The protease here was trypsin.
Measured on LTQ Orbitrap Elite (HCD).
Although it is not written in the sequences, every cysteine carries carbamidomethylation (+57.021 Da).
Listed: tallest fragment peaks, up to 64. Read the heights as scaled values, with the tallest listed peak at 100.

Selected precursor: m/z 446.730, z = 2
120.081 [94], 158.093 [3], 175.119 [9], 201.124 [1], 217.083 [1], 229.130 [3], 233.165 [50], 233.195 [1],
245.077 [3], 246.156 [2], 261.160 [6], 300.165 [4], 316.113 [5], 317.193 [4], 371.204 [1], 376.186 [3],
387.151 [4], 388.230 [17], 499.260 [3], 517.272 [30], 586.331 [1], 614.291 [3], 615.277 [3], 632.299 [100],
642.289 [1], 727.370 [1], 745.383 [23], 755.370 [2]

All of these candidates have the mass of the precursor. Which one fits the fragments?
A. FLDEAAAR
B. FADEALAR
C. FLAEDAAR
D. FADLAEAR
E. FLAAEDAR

A fits best. Matching b and y ions: 9 for A, 3 for B, 6 for C, 3 for D and 5 for E.

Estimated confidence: 99%
Fragment ions: 120.081 immonium F, 158.093 y1-NH3, 175.119 y1, 217.083 DE-CO internal, 229.130 y2-NH3, 233.165 a2, 245.077 DE internal, 246.156 y2, 261.160 b2, 300.165 y3-NH3, 316.113 DEA internal, 317.193 y3, 371.204 y4-NH3, 376.186 b3, 387.151 DEAA internal, 388.230 y4, 499.260 y5-H2O, 517.272 y5, 614.291 y6-H2O, 615.277 y6-NH3, 632.299 y6, 727.370 y7-H2O, 745.383 y7